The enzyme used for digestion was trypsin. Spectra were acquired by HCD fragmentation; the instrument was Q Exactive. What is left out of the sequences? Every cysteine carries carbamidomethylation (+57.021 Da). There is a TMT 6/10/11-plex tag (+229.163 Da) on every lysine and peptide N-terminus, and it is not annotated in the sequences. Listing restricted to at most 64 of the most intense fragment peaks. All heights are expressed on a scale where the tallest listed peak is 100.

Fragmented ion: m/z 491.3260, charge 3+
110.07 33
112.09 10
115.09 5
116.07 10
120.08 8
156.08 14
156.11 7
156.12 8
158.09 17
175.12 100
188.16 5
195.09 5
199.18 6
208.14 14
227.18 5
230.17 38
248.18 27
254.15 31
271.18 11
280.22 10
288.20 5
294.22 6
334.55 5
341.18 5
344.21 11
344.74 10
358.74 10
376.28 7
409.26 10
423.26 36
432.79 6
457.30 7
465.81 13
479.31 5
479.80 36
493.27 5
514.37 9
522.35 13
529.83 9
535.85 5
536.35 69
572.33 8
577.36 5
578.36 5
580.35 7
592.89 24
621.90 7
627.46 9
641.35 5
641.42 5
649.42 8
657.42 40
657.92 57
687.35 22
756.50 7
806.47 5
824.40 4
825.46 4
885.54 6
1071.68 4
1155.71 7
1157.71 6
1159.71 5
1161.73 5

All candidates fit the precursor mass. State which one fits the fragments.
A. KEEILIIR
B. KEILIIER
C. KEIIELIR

A
The b and y ion matches total 13 for A, 6 for B and 10 for C.

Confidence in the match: 99%
Annotated peaks:
m/z 175.12: y1
m/z 288.20: y2
m/z 514.37: y4
m/z 627.46: y5
m/z 756.50: y6
m/z 885.54: y7
m/z 294.22: b1^2
m/z 358.74: b2^2
m/z 423.26: b3^2
m/z 479.80: b4^2
m/z 1071.68: b5
m/z 536.35: b5^2
m/z 592.89: b6^2
m/z 158.09: y1-17
m/z 271.18: y2-17
m/z 112.09: R-17 immonium
m/z 230.17: cleaved tag